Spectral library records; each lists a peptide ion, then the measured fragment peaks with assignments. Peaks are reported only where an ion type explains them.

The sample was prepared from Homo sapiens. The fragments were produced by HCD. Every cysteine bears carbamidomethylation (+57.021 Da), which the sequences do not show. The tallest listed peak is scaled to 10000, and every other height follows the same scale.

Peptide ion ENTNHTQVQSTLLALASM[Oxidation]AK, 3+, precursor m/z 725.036
  218.150=1276 <y2>
  219.079=1214 <M[Oxidation]A internal>
  228.134=1017 <QV internal>
  365.185=2671 <y3>
  388.219=2177 <y4-CH4SO>
  452.217=4316 <y4>
  459.259=3689 <y5-CH4SO>
  518.231=1113 <b9-NH3++>
  523.253=7222 <y5>
  526.742=3264 <b9++>
  572.339=4614 <y6-CH4SO>
  611.776=2644 <b11-H2O++>
  636.338=7588 <y6>
  643.377=7432 <y7-CH4SO>
  707.374=10000 <y7>
  756.458=6206 <y8-CH4SO>
  807.333=4463 <b7-H2O>
  820.462=7090 <y8>
  825.351=3828 <b7>
  906.405=3198 <b8-H2O>
  924.414=6577 <b8>
  933.543=2418 <y9>
  1052.480=2262 <b9>
  1222.551=2671 <b11-H2O>
Conf.: near certain